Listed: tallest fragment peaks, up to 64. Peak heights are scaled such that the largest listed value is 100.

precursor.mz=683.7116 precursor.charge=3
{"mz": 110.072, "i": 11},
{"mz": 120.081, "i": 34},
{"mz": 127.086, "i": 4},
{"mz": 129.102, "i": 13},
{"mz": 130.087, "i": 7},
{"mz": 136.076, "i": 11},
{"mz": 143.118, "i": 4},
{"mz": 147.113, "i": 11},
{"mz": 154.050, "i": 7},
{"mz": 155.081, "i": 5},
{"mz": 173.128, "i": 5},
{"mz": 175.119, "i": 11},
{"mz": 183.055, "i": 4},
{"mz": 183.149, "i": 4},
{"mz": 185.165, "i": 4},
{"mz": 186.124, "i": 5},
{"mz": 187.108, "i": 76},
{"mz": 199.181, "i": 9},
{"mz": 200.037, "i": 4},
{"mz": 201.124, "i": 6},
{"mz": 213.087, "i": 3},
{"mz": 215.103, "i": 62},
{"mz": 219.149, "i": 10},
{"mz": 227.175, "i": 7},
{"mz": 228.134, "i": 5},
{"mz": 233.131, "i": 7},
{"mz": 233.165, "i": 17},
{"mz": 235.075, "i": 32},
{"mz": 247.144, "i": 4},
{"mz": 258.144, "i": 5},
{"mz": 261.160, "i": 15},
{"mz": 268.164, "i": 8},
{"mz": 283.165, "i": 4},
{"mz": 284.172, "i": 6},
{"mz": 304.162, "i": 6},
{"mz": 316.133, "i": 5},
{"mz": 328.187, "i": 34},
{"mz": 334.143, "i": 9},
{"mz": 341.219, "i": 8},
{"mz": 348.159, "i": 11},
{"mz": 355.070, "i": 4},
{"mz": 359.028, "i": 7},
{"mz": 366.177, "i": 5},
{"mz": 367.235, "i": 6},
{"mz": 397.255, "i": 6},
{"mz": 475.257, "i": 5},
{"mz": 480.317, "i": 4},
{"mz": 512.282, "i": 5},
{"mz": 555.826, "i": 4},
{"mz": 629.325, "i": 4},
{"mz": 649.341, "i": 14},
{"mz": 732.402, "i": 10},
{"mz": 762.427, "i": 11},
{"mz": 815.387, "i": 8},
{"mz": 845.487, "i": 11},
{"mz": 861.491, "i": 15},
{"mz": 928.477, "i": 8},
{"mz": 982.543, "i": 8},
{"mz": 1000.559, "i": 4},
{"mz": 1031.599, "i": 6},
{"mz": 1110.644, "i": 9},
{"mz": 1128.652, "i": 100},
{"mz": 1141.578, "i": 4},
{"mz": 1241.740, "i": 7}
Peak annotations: 110.072 imm(H), 120.081 imm(F), 127.086 internal PG-CO, 129.102 y1-H2O+, 130.087 y1-NH3+, 147.113 y1+, 155.081 internal PG, 187.108 a2+, 215.103 b2+, 219.149 internal FV-CO, 233.165 internal LF-CO, 235.075 internal SM(ox), 247.144 internal FV, 261.160 internal LF, 268.164 internal LPG, 284.172 y2+, 316.133 internal VSM(ox)-H2O, 328.187 b3+, 334.143 internal VSM(ox), 348.159 internal SM(ox)L, 366.177 internal IHD, 367.235 internal PGIV, 397.255 y3+, 475.257 b4+, 480.317 internal PGIVI, 512.282 y4+, 555.826 y10-H2O++, 649.341 y5+, 762.427 y6+, 861.491 y7+, 1031.599 y9+, 1110.644 y10-H2O+, 1128.652 y10+, 1241.740 y11+
What it could be:
1. DVLFVSM(ox)LPGIVIHDLHK - 0.99
Chemical formula: C95H153N23O25S
Theoretical neutral mass: 2048.1129 Da
Precursor mass error: +0.0 ppm
Matched intensity: 75%
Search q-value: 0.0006
Neutral mass: 2048.113 Da
Order taken from the database: D1-V2, V5-M7, G10-I11

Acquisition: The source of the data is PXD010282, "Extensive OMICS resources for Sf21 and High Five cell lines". Species listed for the study: Spodoptera frugiperda and Trichoplusia ni. The sample: strain: Sf21; material: cells; extract: tryptic peptides, high pH reversed-phase prefractionated; method: MaxQuant Andromeda peak list, HCD FTMS. The enzyme used for digestion was trypsin. Fragment peaks have been charge-reduced to 1+ wherever their charge could be determined.